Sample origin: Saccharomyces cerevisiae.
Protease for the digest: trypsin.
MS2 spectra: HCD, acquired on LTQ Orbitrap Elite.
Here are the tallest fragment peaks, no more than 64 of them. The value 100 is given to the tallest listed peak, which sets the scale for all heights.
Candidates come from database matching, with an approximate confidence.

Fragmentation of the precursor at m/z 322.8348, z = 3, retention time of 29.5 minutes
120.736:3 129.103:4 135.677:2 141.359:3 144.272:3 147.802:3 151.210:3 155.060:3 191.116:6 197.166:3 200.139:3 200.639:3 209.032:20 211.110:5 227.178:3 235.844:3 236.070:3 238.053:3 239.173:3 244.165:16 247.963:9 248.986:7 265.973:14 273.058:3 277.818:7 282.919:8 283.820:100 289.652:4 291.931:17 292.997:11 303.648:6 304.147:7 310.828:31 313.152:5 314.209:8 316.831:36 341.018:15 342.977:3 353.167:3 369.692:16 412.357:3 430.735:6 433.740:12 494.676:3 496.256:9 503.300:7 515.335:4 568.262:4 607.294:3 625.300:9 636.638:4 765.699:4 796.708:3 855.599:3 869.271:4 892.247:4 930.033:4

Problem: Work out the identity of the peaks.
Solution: {"244.165": "y2", "191.116": "y3^2", "496.256": "y4", "625.300": "y5", "313.152": "y5^2", "369.692": "y6^2", "129.103": "y1-H2O", "607.294": "y5-H2O", "304.147": "y5-H2O^2", "568.262": "b4-H2O", "353.167": "b5-H2O^2", "314.209": "a2", "316.831": "precursor-H2O^3"}

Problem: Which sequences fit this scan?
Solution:
#1 K(+100.02)LEDHPK 99%